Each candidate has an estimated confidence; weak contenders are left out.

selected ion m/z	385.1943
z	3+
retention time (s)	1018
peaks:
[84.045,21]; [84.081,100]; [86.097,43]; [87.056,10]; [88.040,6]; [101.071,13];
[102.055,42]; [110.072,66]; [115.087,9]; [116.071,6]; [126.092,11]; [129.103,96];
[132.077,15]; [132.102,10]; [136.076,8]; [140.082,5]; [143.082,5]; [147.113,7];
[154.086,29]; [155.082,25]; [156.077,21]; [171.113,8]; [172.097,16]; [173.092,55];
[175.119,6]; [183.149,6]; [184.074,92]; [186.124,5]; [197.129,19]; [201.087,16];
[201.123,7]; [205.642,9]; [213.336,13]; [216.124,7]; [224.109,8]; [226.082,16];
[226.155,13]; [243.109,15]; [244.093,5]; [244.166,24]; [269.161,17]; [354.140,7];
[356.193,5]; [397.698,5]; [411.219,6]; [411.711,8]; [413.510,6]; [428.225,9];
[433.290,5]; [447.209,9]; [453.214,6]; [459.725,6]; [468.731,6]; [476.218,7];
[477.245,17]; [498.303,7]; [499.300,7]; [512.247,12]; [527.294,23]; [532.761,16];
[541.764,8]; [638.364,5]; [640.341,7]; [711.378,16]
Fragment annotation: 132.102 = y1 +L; 269.161 = y2 +H; 512.247 = y4 +NE; 640.341 = y5 +K; 711.378 = y6 +A; 356.193 = y6 2+; 477.245 = y8 2+ +NQ; 541.764 = y9 2+ +E; 201.087 = b2 +AE; 411.219 = y7-H2O 2+; 411.711 = y7-NH3 2+; 468.731 = y8-NH3 2+; 532.761 = y9-H2O 2+; 173.092 = a2; 84.045 = immonium E-H2O; 84.081 = immonium K-NH3; 86.097 = immonium L/I; 87.056 = immonium N; 101.071 = immonium Q; 102.055 = immonium E; 110.072 = immonium H
Sequence: AENQAKNEHL
Confidence: very strong, 99%
Molecular formula: C47H76N16O18; Explained intensity: 45%; Bond coverage: 7 of 9; Taxon: Homo sapiens; Order taken from the database: N3-Q4, N7-E8

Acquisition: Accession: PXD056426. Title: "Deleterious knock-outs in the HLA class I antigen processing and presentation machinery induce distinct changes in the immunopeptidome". Sample origin: Homo sapiens. Recorded for this sample: strain: HAP1; material: cultured cells; extract: HLA class I immunopeptides (W6/32 immunoprecipitation). There was no protease digestion in this experiment. Instrument used: Q Exactive HF. Fragmentation used: HCD.